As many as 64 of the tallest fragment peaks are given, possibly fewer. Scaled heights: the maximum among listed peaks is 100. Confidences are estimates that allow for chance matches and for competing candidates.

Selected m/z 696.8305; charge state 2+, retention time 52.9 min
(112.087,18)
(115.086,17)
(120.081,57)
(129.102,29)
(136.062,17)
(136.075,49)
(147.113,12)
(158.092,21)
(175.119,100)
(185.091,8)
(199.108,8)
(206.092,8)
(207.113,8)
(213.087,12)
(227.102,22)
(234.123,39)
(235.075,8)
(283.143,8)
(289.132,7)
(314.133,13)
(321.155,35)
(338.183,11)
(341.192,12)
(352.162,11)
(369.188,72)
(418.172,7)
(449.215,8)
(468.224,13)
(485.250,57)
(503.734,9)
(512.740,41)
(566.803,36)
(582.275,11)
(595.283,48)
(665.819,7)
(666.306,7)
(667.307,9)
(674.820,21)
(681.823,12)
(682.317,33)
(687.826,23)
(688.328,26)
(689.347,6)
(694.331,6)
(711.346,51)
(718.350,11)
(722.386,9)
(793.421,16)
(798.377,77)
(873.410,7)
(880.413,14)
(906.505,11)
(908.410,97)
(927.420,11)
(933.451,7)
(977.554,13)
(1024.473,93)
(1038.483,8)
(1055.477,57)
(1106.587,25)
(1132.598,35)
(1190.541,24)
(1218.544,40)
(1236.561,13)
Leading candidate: (pyro)-QTRPESPEFYR (confidence 99%)
PTMs: cyclisation to pyroglutamate on the N-terminus; Molecular formula: C62H89N17O20; Monoisotopic mass: 1391.6470 Da; Mass error: -0.4 ppm; Order not shown by the fragments: Q1-T2, P7-E8
Peak labels: imm R-NH3 (112.087), imm F (120.081), imm Y (136.075), y1-NH3 (158.092), y1 (175.119), a2 (185.091), int PE-CO (199.108), b2 (213.087), int PE (227.102), int PES (314.133), y2-NH3 (321.155), y2 (338.183), a3 (341.192), b3-NH3 (352.162), b3 (369.188), b4-NH3 (449.215), y3-NH3 (468.224), y3 (485.250), y8-H2O++ (503.734), y8++ (512.740), y9-NH3++ (582.275), b5 (595.283), b6 (682.317), precursor-H2O++ (687.826), precursor-H2O++ iso1 (688.328), y5 (711.346), y6 (798.377), a8 (880.413), b8 (908.410), y7 (927.420), y8 (1024.473), b9 (1055.477), a10 (1190.541), b10 (1218.544)

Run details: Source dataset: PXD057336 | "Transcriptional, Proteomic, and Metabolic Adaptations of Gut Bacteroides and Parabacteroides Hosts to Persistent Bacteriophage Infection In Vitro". The study asks how gut Bacteroides and Parabacteroides hosts adapt to persistent phage infection (crAss-like and other phages), allowing phage and host to coexist. Four phage-host pairs were serially co-cultured with phage, or without phage as controls, for 5 days in FAB medium, with 4 biological replicates each. Cell pellets and culture supernatants were collected at mid-log phase on day 5 for proteomics. Digestion protease: trypsin. The fragmentation method was HCD, and the measurements were made on Orbitrap Exploris 480.